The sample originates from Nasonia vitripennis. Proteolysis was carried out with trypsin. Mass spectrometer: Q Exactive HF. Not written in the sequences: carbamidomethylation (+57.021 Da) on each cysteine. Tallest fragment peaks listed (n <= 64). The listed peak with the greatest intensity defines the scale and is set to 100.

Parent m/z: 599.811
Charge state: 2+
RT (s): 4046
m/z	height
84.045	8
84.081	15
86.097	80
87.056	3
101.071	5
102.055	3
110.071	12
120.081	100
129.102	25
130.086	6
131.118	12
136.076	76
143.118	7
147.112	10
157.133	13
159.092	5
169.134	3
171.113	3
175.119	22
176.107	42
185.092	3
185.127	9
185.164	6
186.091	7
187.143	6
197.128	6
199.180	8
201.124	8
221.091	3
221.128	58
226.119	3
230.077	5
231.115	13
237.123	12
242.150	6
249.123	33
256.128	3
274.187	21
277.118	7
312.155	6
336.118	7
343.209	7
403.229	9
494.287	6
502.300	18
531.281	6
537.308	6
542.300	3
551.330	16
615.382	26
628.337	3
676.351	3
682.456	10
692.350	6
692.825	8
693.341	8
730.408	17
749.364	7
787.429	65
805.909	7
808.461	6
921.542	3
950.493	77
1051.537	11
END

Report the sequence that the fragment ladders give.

The precursor is at m/z 599.811, its charge is 2+, and its neutral mass is 1197.607 Da.

y ladder as read from the C-terminus, with water plus a proton (19.018) as the base:
y1 175.119: +156.101 = R
y2 274.187: +99.068 = V
y3 403.229: +129.042 = E
y4 502.300: +99.071 = V
y5 615.382: +113.082 = L/I
y6 730.408: +115.026 = D
y7 787.429: +57.021 = G
y8 950.493: +163.064 = Y
y9 1051.537: +101.044 = T
Intact peptide (MH+) less the final y ion: 147.08 = F

The peptide in the match is FTYGDLVEVR, at 1197.603 Da by calculation. The steps do not tell L from I, so the letters chosen there are not shown by the ladders.

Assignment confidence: 99%
Explained peaks: 120.081 imm(F); 86.097 imm(L/I); 950.493 y8; 136.076 imm(Y); 787.429 y7; 221.128 a2; 249.123 b2; 615.382 y5; 175.119 y1; 274.187 y2; 502.300 y4; 730.408 y6; 231.115 b2-H2O; 1051.537 y9; 403.229 y3; 84.045 imm(E-H2O); 336.118 int(YGD); 221.091 int(YG); 102.055 imm(E)